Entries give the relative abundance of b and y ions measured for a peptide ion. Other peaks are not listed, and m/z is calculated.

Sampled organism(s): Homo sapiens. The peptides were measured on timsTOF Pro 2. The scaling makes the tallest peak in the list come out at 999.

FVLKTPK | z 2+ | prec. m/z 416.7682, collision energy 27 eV
244.166 253 y2
247.144 152 b2
345.213 255 y3
360.228 184 b3
473.308 293 y4
488.323 186 b4
586.392 999 y5
589.371 184 b5
685.461 255 y6
686.424 123 b6

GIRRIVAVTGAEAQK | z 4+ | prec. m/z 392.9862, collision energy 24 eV
275.171 104 y2
346.208 253 y3
383.756 999 b7 2+
433.290 548 b8 2+
475.251 261 y4
483.814 344 b9 2+
512.325 329 b10 2+
546.288 209 y5
547.843 274 b11 2+
603.310 224 y6
612.365 334 b12 2+
704.357 128 y7
766.505 201 b7
1023.642 117 b10

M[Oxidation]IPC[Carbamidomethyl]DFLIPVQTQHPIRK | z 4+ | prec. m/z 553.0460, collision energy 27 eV
504.291 269 y8 2+
513.351 86 y4
553.825 449 y9 2+
602.352 999 y10 2+
633.237 183 b5
650.410 190 y5
658.893 230 y11 2+
778.468 161 y6
780.305 215 b6
879.516 93 y7
893.390 264 b7
1006.474 124 b8
1007.574 107 y8
1103.526 70 b9
1106.643 80 y9

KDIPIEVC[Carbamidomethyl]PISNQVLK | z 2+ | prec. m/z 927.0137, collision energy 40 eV
357.213 398 b3
359.265 581 y3
487.324 979 y4
567.350 999 b5
795.461 897 b7
955.492 459 b8
1052.544 204 b9
1058.566 703 y9
1157.635 265 y10
1496.814 979 y13

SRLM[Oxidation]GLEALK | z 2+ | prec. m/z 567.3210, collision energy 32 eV
260.197 420 y2
331.234 693 y3
460.277 346 y4
504.260 477 b4
561.281 290 b5
573.361 601 y5
630.382 386 y6
674.365 426 b6
777.417 420 y7
803.408 698 b7
874.445 999 b8
890.502 431 y8
987.529 454 b9

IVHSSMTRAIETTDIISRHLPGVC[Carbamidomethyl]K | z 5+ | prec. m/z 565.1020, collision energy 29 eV
280.647 501 y5 2+
307.143 232 y2
350.219 326 b3
437.251 313 b4
456.740 501 b8 2+
463.233 364 y4
524.283 489 b5
527.285 454 y9 2+
548.800 575 b10 2+
560.286 733 y5
583.827 999 y10 2+
613.322 416 b11 2+
640.369 575 y11 2+
663.845 454 b12 2+
673.370 390 y6
697.882 450 y12 2+
748.406 853 y13 2+
771.883 279 b14 2+
798.930 382 y14 2+
884.967 343 b16 2+
928.483 146 b17 2+
955.512 407 y17 2+
1006.533 515 b18 2+
1053.562 313 y9
1075.063 210 b19 2+
1096.593 377 b10
1149.606 330 y20 2+
1427.731 343 b13

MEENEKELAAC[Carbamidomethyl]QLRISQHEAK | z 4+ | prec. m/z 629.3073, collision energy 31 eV
261.090 300 b2
347.193 294 y3
390.133 202 b3
445.682 430 b7 2+
484.251 243 y4
502.224 401 b8 2+
504.176 387 b4
541.309 260 y9 2+
573.261 534 b10 2+
605.339 491 y10 2+
612.310 243 y5
633.218 243 b5
685.354 274 y11 2+
699.342 257 y6
720.872 471 y12 2+
756.391 999 y13 2+
761.313 110 b6
812.933 113 y14 2+
877.454 462 y15 2+
890.356 349 b7
908.440 341 b15 2+
941.502 205 y16 2+
1003.440 240 b8
1006.023 303 y17 2+
1015.985 378 b17 2+
1074.477 139 b9
1209.670 107 y10
1511.775 179 y13

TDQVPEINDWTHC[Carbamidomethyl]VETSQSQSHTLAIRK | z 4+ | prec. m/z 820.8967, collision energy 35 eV
345.140 243 b3
444.209 999 b4
487.335 273 y4
541.262 186 b5
600.419 360 y5
670.304 159 b6
701.467 216 y6
838.526 153 y7
848.375 348 b14 2+
1140.648 240 y10
1192.574 60 y20 2+

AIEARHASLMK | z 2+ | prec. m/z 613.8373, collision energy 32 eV
314.171 999 b3
541.309 192 b5
678.368 701 b6
749.405 884 b7
836.437 643 b8
949.521 538 b9
1080.562 672 b10

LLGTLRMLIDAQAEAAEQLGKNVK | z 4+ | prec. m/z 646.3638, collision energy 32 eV
227.175 933 b2
246.181 966 y2
393.745 840 y7 2+
458.267 880 y8 2+
488.319 364 y4
493.785 787 y9 2+
529.304 959 y10 2+
545.341 708 y5
563.836 999 b10 2+
593.825 688 y11 2+
599.355 589 b11 2+
629.344 741 y12 2+
654.430 357 b6
658.425 807 y6
663.384 774 b12 2+
693.373 529 y13 2+
728.891 715 y14 2+
785.470 695 b7
786.405 794 y15 2+
786.483 582 y7
834.461 609 b16 2+
842.947 728 y16 2+
898.554 840 b8
898.982 542 b17 2+
899.489 589 y17 2+
915.526 602 y8
986.563 576 y9
1011.638 66 b9
1057.600 549 y10
1099.602 311 y20 2+
1126.665 503 b10
1186.643 688 y11
1197.702 370 b11
1257.680 437 y12

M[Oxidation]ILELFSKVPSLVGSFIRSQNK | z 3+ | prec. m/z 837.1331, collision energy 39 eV
261.127 633 b2
261.156 542 y2
374.211 528 b3
389.214 414 y3
476.246 433 y4
490.270 580 y8 2+
503.253 514 b4
518.780 623 y9 2+
539.304 714 b9 2+
568.315 999 y10 2+
616.337 871 b5
632.347 285 y5
687.889 400 b12 2+
716.899 932 y13 2+
745.432 252 y6
763.406 347 b6
766.433 338 y14 2+
830.481 400 y15 2+
850.438 395 b7
873.997 485 y16 2+
892.500 395 y7
947.531 619 y17 2+
978.533 452 b8
979.532 224 y8
1004.073 504 y18 2+
1017.576 338 b18 2+
1036.553 633 y9
1061.092 471 b19 2+
1068.594 657 y19 2+
1077.601 571 b9
1125.122 366 b20 2+
1125.136 852 y20 2+
1135.622 309 y10
1432.791 166 y13
1473.839 224 b13
1531.859 309 y14

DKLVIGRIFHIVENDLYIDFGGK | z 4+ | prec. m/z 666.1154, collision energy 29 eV
318.671 818 y6 2+
400.203 952 y7 2+
456.282 999 b4
523.251 795 y5
569.366 684 b5
590.353 708 b10 2+
636.335 779 y6
646.896 983 b11 2+
685.335 433 y12 2+
799.398 708 y7
875.486 936 b15 2+
912.483 197 y8
932.028 787 b16 2+
1013.560 87 b17 2+
1042.641 779 b9
1369.663 488 y12